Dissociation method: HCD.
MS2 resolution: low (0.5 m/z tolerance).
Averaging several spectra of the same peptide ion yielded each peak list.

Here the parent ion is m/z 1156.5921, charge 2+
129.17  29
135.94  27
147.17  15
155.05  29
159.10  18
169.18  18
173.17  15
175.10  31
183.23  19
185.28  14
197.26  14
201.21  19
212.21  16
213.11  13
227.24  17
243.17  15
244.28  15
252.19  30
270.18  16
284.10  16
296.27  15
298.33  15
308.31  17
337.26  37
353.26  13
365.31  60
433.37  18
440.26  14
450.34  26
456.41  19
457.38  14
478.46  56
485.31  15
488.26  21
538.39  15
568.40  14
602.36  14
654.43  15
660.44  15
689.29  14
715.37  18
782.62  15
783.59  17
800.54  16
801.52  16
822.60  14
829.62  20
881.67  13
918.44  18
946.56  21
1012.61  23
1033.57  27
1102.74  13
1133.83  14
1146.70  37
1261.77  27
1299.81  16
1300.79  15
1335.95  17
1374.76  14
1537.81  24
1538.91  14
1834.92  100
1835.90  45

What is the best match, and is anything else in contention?
GPPILPEAYLDISGSSINPSER (high, 99%)

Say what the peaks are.
y1: 175.10
y4: 488.26
y5: 602.36
y6: 715.37
y9: 946.56
y10: 1033.57
y11: 1146.70
y13: 1374.76
y14: 1537.81
y17: 1834.92
b2: 155.05
b3: 252.19
b4: 365.31
b5: 478.46
a4: 337.26
a5: 450.34
b12-H2O or y12: 1261.77
y14 isotope: 1538.91
y17 isotope: 1835.90

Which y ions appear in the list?
y1, y4, y5, y6, y9, y10, y11, y13, y14 and y17.